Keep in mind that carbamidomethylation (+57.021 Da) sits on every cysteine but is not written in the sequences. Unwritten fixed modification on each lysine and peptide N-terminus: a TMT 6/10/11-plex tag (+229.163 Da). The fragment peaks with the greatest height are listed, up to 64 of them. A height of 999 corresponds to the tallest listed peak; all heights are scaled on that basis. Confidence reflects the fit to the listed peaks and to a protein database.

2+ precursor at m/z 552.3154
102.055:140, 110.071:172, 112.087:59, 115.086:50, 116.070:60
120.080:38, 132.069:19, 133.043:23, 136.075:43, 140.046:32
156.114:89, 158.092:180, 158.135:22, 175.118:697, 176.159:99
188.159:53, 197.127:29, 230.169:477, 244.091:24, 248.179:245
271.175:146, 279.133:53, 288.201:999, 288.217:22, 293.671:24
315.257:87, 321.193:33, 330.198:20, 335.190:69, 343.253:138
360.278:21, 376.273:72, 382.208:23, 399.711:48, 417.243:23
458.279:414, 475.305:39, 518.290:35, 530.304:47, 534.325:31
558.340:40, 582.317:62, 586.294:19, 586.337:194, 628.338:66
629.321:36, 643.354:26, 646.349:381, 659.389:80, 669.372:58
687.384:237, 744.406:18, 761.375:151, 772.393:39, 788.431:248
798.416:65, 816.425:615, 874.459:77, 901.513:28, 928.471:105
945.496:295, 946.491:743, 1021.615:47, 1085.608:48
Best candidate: LDQTEIR, 99%
Formula: C44[13C]4H83N12[15N]O16 | Intensity explained: 65% | Bonds covered: 6 of 6 | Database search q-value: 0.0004 | Residues the ladder does not order: none
Fragment ions: immonium E at 102.06, immonium R-NH3 at 112.09, y1-NH3 at 158.09, y1 at 175.12, whole tag at 230.17, internal-DQ at 244.09, y2-NH3 at 271.18, y2 at 288.20, a1 at 315.26, b1 at 343.25, y3 at 417.24, b2 at 458.28, y4 at 518.29, a3 at 558.34, b3 at 586.34, y5-H2O at 628.34, y5-NH3 at 629.32, y5 at 646.35, a4 at 659.39, b4-H2O at 669.37, b4 at 687.38, y6 at 761.38, a5 at 788.43, b5-H2O at 798.42, b5 at 816.43

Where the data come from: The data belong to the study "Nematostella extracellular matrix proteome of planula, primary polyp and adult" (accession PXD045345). Taxon: Nematostella vectensis. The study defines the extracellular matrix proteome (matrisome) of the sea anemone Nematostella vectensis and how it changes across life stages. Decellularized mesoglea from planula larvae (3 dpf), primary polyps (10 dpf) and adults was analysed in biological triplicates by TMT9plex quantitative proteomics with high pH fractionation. Recorded for this sample: material: decellularized mesoglea (extracellular matrix). The sample was digested using trypsin. Measurements were performed with Q Exactive as the instrument.